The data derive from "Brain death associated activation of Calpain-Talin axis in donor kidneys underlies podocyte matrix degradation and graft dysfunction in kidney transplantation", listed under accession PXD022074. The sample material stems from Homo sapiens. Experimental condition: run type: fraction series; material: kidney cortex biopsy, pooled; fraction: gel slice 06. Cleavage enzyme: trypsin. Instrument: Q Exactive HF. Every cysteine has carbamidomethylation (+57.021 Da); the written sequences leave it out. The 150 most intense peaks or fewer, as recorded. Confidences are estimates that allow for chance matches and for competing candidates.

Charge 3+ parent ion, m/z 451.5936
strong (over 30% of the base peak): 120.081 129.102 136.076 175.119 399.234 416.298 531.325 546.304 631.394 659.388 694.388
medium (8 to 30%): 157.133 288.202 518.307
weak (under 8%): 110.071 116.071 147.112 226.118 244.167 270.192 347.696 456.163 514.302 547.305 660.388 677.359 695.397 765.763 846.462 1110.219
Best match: RLEFLYDKLR (0.99)
Mods: none
Calculated mass: 1351.7612 Da
Explained intensity: 88%
Bond coverage: 8 of 9
Source protein: Protein transport protein Sec31A (SEC31A, O94979)
Taxon: Homo sapiens
Precursor neutral mass: 1351.759 Da
Matched peaks: y1 175.119, y2 288.202, y3 416.298, y4 531.325, y5 694.388, y5++ 347.696, b2 270.192, b3 399.234, b4 546.304, b5 659.388, y4-NH3 514.302, y5-NH3 677.359, a4 518.307, a5 631.394, Imm-F 120.081, Imm-Y 136.076, b4 M+1 547.305, b5 M+1 660.388, y5 M+1 695.397